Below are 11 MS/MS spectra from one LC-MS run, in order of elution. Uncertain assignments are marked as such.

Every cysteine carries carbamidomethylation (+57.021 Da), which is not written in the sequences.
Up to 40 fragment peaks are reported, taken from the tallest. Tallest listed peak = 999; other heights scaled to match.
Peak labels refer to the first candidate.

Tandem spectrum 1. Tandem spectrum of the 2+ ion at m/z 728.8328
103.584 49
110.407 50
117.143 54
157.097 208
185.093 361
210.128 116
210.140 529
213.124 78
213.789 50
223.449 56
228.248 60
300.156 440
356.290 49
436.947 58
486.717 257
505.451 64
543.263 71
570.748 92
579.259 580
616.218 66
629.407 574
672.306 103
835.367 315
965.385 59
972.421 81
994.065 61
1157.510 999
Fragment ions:
y8^2 486.72
y5 543.26
y10-17^2 570.75
y10^2 579.26
y6 672.31
y7 835.37
y8 972.42
y10 1157.51
Proposed peptides: {"[+43.0058]-AGKGQHYEGSSHR": 0.90}

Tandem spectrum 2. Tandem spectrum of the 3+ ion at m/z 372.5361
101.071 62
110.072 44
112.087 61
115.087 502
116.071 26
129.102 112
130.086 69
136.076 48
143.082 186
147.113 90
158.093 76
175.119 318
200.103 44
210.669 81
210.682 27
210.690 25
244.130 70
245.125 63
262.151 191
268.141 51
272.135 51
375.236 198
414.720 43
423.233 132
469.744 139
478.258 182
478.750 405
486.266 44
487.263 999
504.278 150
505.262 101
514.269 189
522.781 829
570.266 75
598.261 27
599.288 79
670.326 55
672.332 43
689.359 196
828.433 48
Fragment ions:
immonium Q 101.07
immonium R-17 112.09
a2 115.09
b2 143.08
y1-17 158.09
y1 175.12
int AQ 200.10
y4-17^2 244.13
y2-17 245.13
y2 262.15
y3 375.24
y7-17^2 414.72
y7^2 423.23
y8-18^2 478.26
y8-17^2 478.75
y4-18 486.27
y8^2 487.26
y4 504.28
y9-17^2 514.27
y9^2 522.78
y6-17 672.33
y6 689.36
y7-17 828.43
Proposed peptides: {"AAQRGQELSR": 0.99}

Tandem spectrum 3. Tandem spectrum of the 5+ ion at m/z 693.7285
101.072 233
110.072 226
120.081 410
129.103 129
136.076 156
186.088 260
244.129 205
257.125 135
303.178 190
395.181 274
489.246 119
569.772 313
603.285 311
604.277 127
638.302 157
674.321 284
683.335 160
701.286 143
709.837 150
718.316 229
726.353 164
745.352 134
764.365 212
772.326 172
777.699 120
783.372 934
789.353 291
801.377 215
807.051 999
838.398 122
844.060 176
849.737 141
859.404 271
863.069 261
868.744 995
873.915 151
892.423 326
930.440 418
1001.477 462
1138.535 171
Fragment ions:
immonium Q 101.07
immonium H 110.07
immonium F 120.08
int GQ 186.09
int NAA 257.13
y3 303.18
b5 489.25
y12^2 569.77
y6 603.29
b6 604.28
y13^2 638.30
y7 674.32
y21^3 683.34
b7-17 701.29
b7 718.32
y22^3 726.35
y23^3 764.37
b8-17 772.33
y24^3 783.37
b8 789.35
y25^3 807.05
y26^3 849.74
y9 859.40
y27^3 868.74
y18-17^2 873.92
y28^3 892.42
y10 930.44
y11 1001.48
y12 1138.54
Proposed peptides: {"FGQGVDNAAGQAGNEAGRFGQGVHHAAGQAGNEAGR as its M+1 isotope": 0.85}

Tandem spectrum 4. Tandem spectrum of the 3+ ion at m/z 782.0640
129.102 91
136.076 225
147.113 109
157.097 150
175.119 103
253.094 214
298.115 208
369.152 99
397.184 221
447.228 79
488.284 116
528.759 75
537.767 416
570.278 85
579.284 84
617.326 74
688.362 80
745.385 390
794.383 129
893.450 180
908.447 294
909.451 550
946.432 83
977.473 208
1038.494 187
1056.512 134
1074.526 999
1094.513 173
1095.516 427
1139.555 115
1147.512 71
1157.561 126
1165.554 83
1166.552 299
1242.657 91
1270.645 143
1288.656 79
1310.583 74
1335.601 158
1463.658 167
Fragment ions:
y1-18 129.10
immonium Y 136.08
y1 147.11
b8^2 447.23
b9^2 528.76
y9^2 537.77
b10-18^2 570.28
b10^2 579.28
b7 794.38
b8 893.45
y8 977.47
b9-18 1038.49
b9 1056.51
y9 1074.53
b10-18 1139.56
b10 1157.56
a11 1242.66
b11 1270.65
y11 1288.66
Proposed peptides: {"GQ[+0.9840]PREPQVYTLPPSREEMTK": 0.50, "GQPREPQ[+0.9840]VYTLPPSREEMTK": 0.40}

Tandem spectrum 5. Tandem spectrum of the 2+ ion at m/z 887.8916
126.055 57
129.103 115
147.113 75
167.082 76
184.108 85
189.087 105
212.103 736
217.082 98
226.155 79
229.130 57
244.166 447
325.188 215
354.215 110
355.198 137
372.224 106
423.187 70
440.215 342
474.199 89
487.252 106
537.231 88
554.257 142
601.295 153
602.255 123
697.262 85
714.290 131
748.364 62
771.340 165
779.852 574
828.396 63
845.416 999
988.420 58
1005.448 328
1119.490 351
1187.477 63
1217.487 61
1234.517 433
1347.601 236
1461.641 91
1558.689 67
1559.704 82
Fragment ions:
y1-18 129.10
y1 147.11
int PN-28 184.11
a2 189.09
int PN 212.10
b2 217.08
y2-18 226.16
y2 244.17
int PNL 325.19
y3-18 354.22
y3-17 355.20
y3 372.22
int PNLD 440.22
int PFND 474.20
y4 487.25
int PNLDN 554.26
y5 601.30
int PFNDQ 602.26
int PNLDNC 714.29
y6 748.36
y13-17^2 771.34
y13^2 779.85
y7-17 828.40
y7 845.42
y8-17 988.42
y8 1005.45
y9 1119.49
y10-17 1217.49
y10 1234.52
y11 1347.60
y12 1461.64
y13 1558.69
y13+i 1559.70
Proposed peptides: {"SQ[+0.9840]PNLDNCPFNDQPK": 0.99}

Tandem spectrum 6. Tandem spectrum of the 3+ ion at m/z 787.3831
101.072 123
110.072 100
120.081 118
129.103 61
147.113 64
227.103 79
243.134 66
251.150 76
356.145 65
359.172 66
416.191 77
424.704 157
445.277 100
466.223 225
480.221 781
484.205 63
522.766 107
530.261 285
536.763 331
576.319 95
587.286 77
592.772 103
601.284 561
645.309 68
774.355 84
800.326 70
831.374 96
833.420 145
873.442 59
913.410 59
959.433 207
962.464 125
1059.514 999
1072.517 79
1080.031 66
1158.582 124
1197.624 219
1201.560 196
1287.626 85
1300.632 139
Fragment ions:
immonium Q 101.07
immonium H 110.07
y1-18 129.10
y1 147.11
int PE 227.10
int LE 243.13
b2 251.15
int PEE 356.15
b7^2 416.19
y4 445.28
b8^2 480.22
int PEEQ 484.21
y9^2 530.26
b9^2 536.76
y5 576.32
b10-17^2 592.77
b10^2 601.28
b5 645.31
b6 774.36
b7 831.37
y7 833.42
b8 959.43
y8 962.46
y9 1059.51
b9 1072.52
y10 1158.58
b10 1201.56
y11 1287.63
b11 1300.63
Proposed peptides: {"HLEHQEGQLEVPEEQMGQLK as its M+1 isotope": 0.90}

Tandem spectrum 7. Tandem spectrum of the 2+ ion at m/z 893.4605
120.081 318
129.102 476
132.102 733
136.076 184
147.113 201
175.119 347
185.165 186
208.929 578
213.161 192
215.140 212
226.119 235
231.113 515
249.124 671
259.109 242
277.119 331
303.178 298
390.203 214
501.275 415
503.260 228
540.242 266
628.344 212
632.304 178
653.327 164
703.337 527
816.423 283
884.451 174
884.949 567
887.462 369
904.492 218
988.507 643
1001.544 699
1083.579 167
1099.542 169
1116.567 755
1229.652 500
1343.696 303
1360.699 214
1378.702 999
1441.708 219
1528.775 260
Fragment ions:
y1 175.12
y2 303.18
y4 503.26
b5-17 540.24
y5 632.30
b6-17 653.33
y6 703.34
y7 816.42
prec-18^2 884.45
prec-17^2 884.95
y8 887.46
y9 988.51
b10 1083.58
y10-17 1099.54
y10 1116.57
y11 1229.65
y12 1343.70
y14 1528.78
Proposed peptides: {"KQ[+0.9840]NANLQTAIAEAEQR": 0.95}

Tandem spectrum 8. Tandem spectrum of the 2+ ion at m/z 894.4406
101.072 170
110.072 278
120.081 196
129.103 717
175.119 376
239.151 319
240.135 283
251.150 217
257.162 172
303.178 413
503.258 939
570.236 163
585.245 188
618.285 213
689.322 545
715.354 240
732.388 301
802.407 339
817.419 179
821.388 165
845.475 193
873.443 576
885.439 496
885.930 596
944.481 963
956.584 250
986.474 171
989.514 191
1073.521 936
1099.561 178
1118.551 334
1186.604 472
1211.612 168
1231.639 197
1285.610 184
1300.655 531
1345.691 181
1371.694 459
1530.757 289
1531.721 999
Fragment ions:
immonium Q 101.07
y1 175.12
b2-18 239.15
b2-17 240.14
b2 257.16
y2 303.18
y4 503.26
b5-17 585.25
y5 618.29
y6 689.32
b6 715.35
y7 802.41
y15-18^2 821.39
y8 873.44
prec-18^2 885.44
prec-17^2 885.93
y9 944.48
b9 986.47
y10 1073.52
b10 1099.56
y11 1186.60
y12 1300.66
y13 1371.69
y14 1531.72
Proposed peptides: {"KQCANLQ[+0.9840]AAIADAEQR": 0.99}

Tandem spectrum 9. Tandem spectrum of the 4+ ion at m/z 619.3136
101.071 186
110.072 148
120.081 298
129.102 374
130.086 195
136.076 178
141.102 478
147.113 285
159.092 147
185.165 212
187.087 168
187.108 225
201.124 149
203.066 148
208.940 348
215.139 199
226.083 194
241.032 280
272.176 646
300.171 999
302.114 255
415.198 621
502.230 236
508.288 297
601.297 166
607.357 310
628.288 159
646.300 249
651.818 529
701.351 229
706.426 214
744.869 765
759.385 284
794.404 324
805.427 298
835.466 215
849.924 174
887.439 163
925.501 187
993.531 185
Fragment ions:
immonium Q 101.07
b2-18^2 120.08
y1-18 129.10
y1-17 130.09
y1 147.11
b5-18 628.29
b5 646.30
y12^2 651.82
y13^2 701.35
y14^2 744.87
b6 759.39
y15^2 794.40
y16-17^2 849.92
b7 887.44
Proposed peptides: {"KQCQTLQVSVADAEQRGEN[+0.9840]ALK": 0.55, "KQCQTLQVSVADAEQ[+0.9840]RGENALK": 0.35}

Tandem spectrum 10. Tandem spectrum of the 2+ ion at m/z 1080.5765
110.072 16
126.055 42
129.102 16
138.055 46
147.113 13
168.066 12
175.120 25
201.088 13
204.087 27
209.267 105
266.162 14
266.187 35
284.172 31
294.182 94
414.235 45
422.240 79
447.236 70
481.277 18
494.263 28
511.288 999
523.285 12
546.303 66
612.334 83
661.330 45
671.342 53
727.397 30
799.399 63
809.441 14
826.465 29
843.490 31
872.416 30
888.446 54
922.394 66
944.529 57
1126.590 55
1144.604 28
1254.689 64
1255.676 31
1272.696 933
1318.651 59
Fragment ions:
immonium H 110.07
y1-18 129.10
y1 147.11
y2-18 266.16
y2 284.17
y3 447.24
y4 546.30
y5 661.33
b7 888.45
y11-18 1254.69
y11-17 1255.68
y11 1272.70
Proposed peptides: {"[+43.0058]-MLTELEKALNSIIDVYHK": 0.90}

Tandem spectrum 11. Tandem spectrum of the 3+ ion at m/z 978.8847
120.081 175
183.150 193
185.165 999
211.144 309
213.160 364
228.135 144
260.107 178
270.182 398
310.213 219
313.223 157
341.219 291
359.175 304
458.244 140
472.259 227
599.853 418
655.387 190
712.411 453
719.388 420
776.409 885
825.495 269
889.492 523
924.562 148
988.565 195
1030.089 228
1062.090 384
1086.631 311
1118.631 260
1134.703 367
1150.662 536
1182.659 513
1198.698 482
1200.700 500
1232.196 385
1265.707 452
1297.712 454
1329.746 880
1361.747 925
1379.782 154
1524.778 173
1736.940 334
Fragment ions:
int LP-28 183.15
a2 185.17
int LP 211.14
b2 213.16
int VQ 228.14
int GAM 260.11
b3 270.18
int PLV 310.21
a4 313.22
b4 341.22
int MVQ 359.18
b5 472.26
y11^2 599.85
y6-64 655.39
y7-64 712.41
y6 719.39
y7 776.41
y8-64 825.50
y8 889.49
y9-64 924.56
y9 988.57
y18-64^2 1030.09
y18^2 1062.09
y19-64^2 1086.63
y19^2 1118.63
y11-64 1134.70
y20-64^2 1150.66
y20^2 1182.66
y11 1198.70
y21^2 1232.20
y22-64^2 1265.71
y22^2 1297.71
y24-64^2 1329.75
y24^2 1361.75
b15 1736.94
Proposed peptides: {"IVGAMVQIITYRDYLPLVLGPTAM[+15.9949]RK": 0.90}

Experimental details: Taxon: Homo sapiens. Recorded for this sample: material: stimulated saliva; extract: LysC and trypsin digest; method: nano-LC C18 reversed phase, Q Exactive HF, top12 DDA HCD. Protease: trypsin. Frag. method: HCD.